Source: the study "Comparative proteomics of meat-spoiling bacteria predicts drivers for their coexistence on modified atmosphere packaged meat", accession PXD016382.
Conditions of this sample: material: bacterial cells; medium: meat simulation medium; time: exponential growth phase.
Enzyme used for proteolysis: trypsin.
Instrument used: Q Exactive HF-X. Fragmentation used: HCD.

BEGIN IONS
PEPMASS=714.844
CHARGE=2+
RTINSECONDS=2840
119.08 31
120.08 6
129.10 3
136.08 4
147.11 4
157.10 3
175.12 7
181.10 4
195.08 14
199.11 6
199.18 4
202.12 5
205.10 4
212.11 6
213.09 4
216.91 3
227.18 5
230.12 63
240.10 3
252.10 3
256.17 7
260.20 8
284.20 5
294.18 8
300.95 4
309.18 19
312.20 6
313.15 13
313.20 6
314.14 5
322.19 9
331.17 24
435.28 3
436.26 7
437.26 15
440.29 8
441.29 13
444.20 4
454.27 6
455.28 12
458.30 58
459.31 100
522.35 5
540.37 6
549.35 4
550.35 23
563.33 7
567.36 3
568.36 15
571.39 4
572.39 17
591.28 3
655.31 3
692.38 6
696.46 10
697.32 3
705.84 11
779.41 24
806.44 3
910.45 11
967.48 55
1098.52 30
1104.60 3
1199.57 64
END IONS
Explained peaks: 175.12: y1, 322.19: y2, 435.28: y3, 563.33: y4, 692.38: y5, 779.41: y6, 910.45: y7, 967.48: y8, 1098.52: y9, 1199.57: y10, 230.12: b2, 331.17: b3, 591.28: y10-H2O++, 655.31: y11-H2O++, 212.11: b2-H2O, 213.09: b2-NH3, 313.15: b3-H2O, 314.14: b3-NH3, 444.20: b4-H2O, 202.12: a2, 705.84: parent-H2O++, 120.08: Imm-F
Peptide: TQTMGMSEQIFR, secure
Modifications: none; Molecular formula: C59H97N17O20S2; Theoretical neutral mass: 1427.6537 Da; Bond coverage: 10 of 11